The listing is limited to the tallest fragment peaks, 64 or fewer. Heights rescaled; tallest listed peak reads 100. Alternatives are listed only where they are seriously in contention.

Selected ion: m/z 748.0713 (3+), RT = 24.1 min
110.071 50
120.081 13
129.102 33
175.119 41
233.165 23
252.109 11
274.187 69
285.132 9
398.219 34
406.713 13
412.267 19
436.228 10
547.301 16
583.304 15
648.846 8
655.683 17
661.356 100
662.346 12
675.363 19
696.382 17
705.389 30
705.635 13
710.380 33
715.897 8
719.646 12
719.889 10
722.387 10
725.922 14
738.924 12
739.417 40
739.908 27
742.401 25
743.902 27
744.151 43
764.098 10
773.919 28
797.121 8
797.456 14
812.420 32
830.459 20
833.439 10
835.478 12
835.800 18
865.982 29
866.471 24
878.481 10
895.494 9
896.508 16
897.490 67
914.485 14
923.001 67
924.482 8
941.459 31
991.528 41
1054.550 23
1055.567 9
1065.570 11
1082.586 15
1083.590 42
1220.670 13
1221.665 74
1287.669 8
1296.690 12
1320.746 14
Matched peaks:
H immonium 110.071
F immonium 120.081
y1 175.119
a2 233.165
internal HN 252.109
b3 398.219
y6(2+) 406.713
internal HNAL 436.228
y4 547.301
b5 583.304
y10(2+) 648.846
y16(3+) 661.356
y5 675.363
b6 696.382
y11(2+) 705.389
y17(3+) 710.380
b12(2+) 715.897
precursor-NH3(3+) 742.401
y12(2+) 773.919
y6 812.420
y13(2+) 830.459
b7 833.439
y14(2+) 865.982
y15-NH3(2+) 914.485
y15(2+) 923.001
y7 941.459
y16(2+) 991.528
y8 1054.550
y10 1296.690
Best match: IFHNALHINKLEHQLQMR [almost certain]
Calculated mass: 2241.1953 Da
Precursor mass error: -1.4 ppm
Share of listed intensity explained: 51%
Backbone bonds with an ion: 14 of 17
Species: Akkermansia muciniphila
Measured neutral mass: 2241.192 Da

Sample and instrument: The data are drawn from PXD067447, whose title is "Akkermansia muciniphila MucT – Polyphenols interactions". Source species: Akkermansia muciniphila ATCC BAA-835. The proteins underwent trypsin digestion. MS2 spectra: HCD, acquired on Orbitrap Exploris 480.